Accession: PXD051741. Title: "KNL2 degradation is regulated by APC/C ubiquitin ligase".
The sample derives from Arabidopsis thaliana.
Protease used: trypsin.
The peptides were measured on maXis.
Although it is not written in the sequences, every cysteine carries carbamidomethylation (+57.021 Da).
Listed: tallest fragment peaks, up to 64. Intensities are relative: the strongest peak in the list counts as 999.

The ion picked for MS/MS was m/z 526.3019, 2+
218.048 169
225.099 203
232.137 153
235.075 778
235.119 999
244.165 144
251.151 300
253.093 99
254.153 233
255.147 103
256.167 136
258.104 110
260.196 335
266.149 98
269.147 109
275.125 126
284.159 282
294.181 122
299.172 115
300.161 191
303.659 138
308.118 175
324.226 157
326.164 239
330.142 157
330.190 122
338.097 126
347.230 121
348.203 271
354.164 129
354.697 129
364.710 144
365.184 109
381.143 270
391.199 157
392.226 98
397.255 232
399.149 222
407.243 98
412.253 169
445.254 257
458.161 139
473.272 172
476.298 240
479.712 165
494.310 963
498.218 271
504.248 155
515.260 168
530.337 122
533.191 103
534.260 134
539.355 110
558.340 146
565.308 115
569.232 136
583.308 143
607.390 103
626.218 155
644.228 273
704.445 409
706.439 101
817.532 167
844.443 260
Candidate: SM(ox)LPLPHLK
Assignment confidence: confident
Modified residues: oxidation on M2 | Calculated monoisotopic mass: 1050.5896 Da | Precursor mass error: -0.3 ppm | Cleavages seen: 6 of 8 | Precursor neutral mass: 1050.589 Da | Residues the ladder does not order: S1-M2, L8-K9
Assigned peaks: 494.31 y4 | 235.08 b2 | 704.45 y6 | 260.20 y2 | 284.16 b3-CH4SO | 348.20 LPH internal | 445.25 PLPH internal | 476.30 y4-H2O | 397.26 y3 | 817.53 y7 | 324.23 LPL internal | 330.14 b3-H2O | 558.34 PLPHL internal | 607.39 y5